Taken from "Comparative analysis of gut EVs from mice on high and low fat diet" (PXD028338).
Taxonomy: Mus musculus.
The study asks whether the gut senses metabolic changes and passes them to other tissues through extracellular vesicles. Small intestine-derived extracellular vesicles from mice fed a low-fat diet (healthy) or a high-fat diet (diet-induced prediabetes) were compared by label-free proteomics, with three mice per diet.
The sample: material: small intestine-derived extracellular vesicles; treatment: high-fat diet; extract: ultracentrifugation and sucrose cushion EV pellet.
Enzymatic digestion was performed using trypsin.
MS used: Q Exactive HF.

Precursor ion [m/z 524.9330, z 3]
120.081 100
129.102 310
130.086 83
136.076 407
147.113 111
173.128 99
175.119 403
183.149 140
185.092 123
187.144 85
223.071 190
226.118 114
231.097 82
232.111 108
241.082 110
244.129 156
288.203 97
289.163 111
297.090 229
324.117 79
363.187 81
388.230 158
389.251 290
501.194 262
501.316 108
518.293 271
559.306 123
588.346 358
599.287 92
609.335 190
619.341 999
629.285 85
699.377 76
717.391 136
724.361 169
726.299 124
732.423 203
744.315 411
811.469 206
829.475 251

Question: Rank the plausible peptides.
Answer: KDPSSNDPLTETIR, probability 0.99

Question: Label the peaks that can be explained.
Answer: y1 at 175.12; y2 at 288.20; y3 at 389.25; y4 at 518.29; y5 at 619.34; y6 at 732.42; y7 at 829.48; b2 at 244.13; b6 at 629.29; b7 at 744.32; y7-H2O at 811.47; b2-H2O at 226.12; b7-H2O at 726.30; internal PS at 185.09; internal TE at 231.10; internal PSSND at 501.19

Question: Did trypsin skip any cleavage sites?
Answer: Cleavage did not occur after K1; the total is 1.

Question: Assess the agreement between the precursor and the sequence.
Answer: The theoretical value, m/z 524.9336, yields a relative error of -1.2 ppm.

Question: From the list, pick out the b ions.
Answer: b2, b6 and b7.

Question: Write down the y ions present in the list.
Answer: y1, y2, y3, y4, y5, y6 and y7.